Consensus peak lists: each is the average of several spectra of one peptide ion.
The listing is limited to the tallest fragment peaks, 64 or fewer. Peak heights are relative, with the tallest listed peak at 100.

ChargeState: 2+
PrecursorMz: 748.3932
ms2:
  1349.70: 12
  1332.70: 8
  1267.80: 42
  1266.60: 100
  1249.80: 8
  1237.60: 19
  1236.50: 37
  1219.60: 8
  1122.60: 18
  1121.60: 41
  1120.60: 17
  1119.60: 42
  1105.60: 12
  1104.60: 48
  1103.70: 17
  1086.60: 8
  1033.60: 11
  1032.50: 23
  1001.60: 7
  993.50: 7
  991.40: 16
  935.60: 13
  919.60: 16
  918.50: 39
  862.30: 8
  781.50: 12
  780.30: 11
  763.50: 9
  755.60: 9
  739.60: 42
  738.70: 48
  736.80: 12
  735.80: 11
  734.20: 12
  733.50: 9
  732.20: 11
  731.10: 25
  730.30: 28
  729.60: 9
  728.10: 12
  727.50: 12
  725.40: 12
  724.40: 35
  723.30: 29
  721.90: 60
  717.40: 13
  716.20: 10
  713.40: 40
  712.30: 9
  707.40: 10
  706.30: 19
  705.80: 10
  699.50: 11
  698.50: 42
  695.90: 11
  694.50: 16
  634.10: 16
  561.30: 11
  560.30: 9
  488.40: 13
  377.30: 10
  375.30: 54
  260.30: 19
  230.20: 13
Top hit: TQFSNYGPLIDIK - 99%
Modified residues: none
Share of listed intensity explained: 50%
Protein: Splicing factor U2AF 59 kDa subunit (prp2, P36629)
Annotation: 260.30 y2, 375.30 y3, 488.40 y4, 698.50 y6, 755.60 y7, 918.50 y8, 1032.50 y9, 1119.60 y10, 1266.60 y11, 634.10 y11^2, 230.20 b2, 377.30 b3, 1121.60 b10, 1236.50 b11, 1349.70 b12, 1249.80 y11-NH3, 561.30 b5-NH3, 723.30 b6-H2O, 780.30 b7-H2O, 991.40 b9-NH3, 1219.60 b11-NH3, 1332.70 b12-NH3, 560.30 b5-H2O or y10^2, 699.50 y6+i, 919.60 y8+i, 1033.60 y9+i, 1120.60 y10+i, 1122.60 b10+i, 1237.60 b11+i

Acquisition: The sample material stems from Schizosaccharomyces pombe. These are CID spectra. The fragment scans are low resolution (about ±0.5 m/z).